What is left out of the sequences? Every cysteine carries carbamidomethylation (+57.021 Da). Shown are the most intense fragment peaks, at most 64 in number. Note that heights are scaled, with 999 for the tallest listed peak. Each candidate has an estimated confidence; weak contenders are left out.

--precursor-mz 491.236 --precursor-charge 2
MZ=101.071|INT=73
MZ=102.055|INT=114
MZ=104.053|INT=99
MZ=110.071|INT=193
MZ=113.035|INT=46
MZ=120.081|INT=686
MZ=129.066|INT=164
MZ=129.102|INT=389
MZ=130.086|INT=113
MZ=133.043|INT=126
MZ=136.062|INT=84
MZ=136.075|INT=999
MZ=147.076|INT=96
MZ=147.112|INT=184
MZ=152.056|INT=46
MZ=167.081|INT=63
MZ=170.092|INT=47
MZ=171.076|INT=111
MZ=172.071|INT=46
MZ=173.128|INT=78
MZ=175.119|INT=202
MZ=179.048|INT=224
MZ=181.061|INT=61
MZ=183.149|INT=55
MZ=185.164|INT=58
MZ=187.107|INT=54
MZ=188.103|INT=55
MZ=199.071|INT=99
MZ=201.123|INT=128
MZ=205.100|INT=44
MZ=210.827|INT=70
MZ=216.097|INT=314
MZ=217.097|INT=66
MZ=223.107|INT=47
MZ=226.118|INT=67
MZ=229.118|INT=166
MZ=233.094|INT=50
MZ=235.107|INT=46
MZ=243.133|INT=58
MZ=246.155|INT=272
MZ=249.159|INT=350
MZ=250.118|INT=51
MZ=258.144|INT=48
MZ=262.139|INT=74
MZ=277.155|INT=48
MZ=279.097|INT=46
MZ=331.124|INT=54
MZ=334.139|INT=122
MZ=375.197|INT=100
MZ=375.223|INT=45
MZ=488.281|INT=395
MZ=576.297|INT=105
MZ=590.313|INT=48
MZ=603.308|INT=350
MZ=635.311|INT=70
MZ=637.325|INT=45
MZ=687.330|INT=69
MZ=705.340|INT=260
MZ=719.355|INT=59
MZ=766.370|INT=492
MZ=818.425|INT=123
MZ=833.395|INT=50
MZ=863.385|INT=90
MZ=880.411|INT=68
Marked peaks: 175.119 -> y1 +R, 246.155 -> y2 +A, 375.197 -> y3 +E, 488.281 -> y4 +L, 603.308 -> y5 +D, 766.370 -> y6 +Y, 880.411 -> y7 +N, 216.097 -> b2 +TN, 863.385 -> y7-NH3, 199.071 -> b2-NH3, 188.103 -> a2, 102.055 -> imm. E, 136.075 -> imm. Y
Best match: TNYDLEAR (0.99)
Explained intensity: 39%
Bond coverage: 7 of 7
Measured neutral mass: 980.457 Da

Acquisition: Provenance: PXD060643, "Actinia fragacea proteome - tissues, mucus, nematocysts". In terms of species, the sample is from Actinia fragacea. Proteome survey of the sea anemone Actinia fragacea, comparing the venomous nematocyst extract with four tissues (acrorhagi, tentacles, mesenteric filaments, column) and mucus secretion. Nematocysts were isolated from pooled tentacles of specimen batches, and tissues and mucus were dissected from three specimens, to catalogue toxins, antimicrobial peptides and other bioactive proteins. Recorded for this sample: extract: SDT buffer protein extract, trypsin digest. Proteolysis: trypsin. The spectra were recorded on Q Exactive HF.